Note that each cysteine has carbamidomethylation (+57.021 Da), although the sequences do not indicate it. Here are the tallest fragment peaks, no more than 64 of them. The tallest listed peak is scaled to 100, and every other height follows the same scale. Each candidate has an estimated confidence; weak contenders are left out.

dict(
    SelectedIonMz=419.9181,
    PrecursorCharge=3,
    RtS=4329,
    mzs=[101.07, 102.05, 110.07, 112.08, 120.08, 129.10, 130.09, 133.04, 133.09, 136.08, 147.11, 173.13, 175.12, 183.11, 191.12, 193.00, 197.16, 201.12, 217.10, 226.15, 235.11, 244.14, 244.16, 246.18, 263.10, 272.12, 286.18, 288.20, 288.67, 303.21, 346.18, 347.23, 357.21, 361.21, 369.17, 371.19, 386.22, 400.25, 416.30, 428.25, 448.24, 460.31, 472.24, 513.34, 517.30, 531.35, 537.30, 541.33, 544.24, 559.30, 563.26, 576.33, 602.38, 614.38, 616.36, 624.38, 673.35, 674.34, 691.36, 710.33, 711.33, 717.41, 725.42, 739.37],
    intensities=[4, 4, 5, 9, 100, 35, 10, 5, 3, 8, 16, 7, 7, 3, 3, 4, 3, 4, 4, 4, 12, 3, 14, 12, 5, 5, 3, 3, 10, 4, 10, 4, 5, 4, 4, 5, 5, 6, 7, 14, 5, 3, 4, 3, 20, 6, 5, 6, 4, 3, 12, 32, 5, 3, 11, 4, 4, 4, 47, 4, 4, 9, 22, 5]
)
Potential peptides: {"KIDAITVK[+27.9949]DVK": "fairly high, 90%"}
Mods: formylation on K8
Formula: C56H100N14O18
Precursor error: -1.2 ppm
Explained intensity: 26%
Protein match: Cytochrome b-c1 complex subunit 1, mitochondrial (COR1, P07256)
Protein positions: 409-419
Species: Saccharomyces cerevisiae
Observed mass: 1256.732 Da
Order not fixed by the main ion series: K1-D3
Fragment assignments:
* 147.11 = y1
* 246.18 = y2
* 361.21 = y3
* 517.30 = y4
* 616.36 = y5
* 717.41 = y6
* 357.21 = b3
* 428.25 = b4
* 541.33 = b5
* 129.10 = y1-H2O
* 130.09 = y1-NH3
* 624.38 = b6-H2O
* 400.25 = a4
* 513.34 = a5

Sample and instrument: The sample comes from Saccharomyces cerevisiae. Recorded for this sample: material: mitochondria. Proteins were cut into peptides with trypsin. MS used: Orbitrap Exploris 480.